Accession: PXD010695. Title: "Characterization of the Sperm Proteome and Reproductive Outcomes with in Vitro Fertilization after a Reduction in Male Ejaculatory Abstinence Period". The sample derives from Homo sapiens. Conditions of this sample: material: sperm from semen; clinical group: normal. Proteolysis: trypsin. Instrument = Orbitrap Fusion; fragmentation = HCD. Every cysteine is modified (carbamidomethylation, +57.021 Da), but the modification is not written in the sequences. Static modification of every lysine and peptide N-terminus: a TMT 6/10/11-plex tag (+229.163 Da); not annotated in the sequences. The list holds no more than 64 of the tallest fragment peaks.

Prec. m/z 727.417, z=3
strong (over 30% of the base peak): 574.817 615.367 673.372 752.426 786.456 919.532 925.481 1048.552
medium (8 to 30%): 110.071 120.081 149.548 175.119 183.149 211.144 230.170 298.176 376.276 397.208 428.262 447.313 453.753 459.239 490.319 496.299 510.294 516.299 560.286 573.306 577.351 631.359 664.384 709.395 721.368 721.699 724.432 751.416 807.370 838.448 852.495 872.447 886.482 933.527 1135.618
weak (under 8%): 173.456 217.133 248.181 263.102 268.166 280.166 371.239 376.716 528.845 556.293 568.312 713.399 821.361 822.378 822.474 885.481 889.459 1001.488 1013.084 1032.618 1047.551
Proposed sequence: NATVHPGLELPLMMAK (almost certain, 99%)
Modified residues: only the fixed ones | Matched intensity: 34% | Backbone bonds with an ion: 11 of 15 | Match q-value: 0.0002 | Residues the ladder does not order: N1-T3, P6-G7
Peak assignments: 919.532 (y6), 752.426 (b5), 574.817 (b9++), 615.367 (b4), 376.276 (y1), 230.170 (tag ion), 709.395 (y4), 510.294 (b8++), 397.208 (int(PGLE)), 631.359 (b10++), 447.313 (y2), 110.071 (imm H), 724.432 (a5), 453.753 (b7++), 516.299 (b3), 822.474 (y5), 376.716 (b5++), 268.166 (int(PGL)), 1032.618 (y7)
Further peaks fit a co-eluting peptide: ENSLLFDPLSSSSSNK/3 at m/z 728.39, with 490.319 (y2), 560.286 (b3), 577.351 (y3), 664.384 (y4), 673.372 (b4), 751.416 (y5), 786.456 (b5), 838.448 (y6), 925.481 (y7), 933.527 (b6), 1048.552 (b7), 1135.618 (y9)